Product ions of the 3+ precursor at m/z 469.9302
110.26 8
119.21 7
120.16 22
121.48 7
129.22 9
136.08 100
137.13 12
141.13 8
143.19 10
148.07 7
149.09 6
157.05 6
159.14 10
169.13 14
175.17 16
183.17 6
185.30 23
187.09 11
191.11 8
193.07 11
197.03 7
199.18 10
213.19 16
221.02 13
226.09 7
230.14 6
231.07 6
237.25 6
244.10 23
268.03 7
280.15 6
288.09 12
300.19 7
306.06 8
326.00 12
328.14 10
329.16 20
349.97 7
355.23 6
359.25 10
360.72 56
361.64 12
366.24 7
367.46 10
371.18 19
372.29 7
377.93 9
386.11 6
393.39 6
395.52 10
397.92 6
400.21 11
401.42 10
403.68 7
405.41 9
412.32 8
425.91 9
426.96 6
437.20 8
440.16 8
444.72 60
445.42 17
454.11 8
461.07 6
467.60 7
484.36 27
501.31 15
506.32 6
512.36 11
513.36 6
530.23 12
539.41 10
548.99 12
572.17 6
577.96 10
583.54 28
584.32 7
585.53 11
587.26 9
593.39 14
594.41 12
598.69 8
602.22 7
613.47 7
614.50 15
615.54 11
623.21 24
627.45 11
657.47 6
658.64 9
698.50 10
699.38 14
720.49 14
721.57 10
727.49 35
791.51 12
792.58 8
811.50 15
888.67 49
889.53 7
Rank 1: YGEGLPAHVLPVR
Reliability: confident
Other contenders: none
Theoretical neutral mass: 1406.7670 Da
Error: +1.2 ppm
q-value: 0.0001
Order taken from the database: P11-V12
Peak annotations: 175.17: y1, 371.18: y3, 484.36: y4, 583.54: y5, 720.49: y6, 360.72: y6++, 791.51: y7, 888.67: y8, 444.72: y8++, 501.31: y9++, 530.23: y10++, 623.21: y12++, 221.02: b2, 193.07: a2, 136.08: imm Y, 372.29: y3 M+1, 792.58: y7 M+1, 889.53: y8 M+1

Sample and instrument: The sample was obtained from Methylorubrum extorquens PA1. Sample conditions: strain: PA1; material: bacterial cells. Proteolytic enzyme: trypsin. MS instrument: Orbitrap Fusion | fragmentation: HCD. The fragment scans are low resolution (about ±0.5 m/z).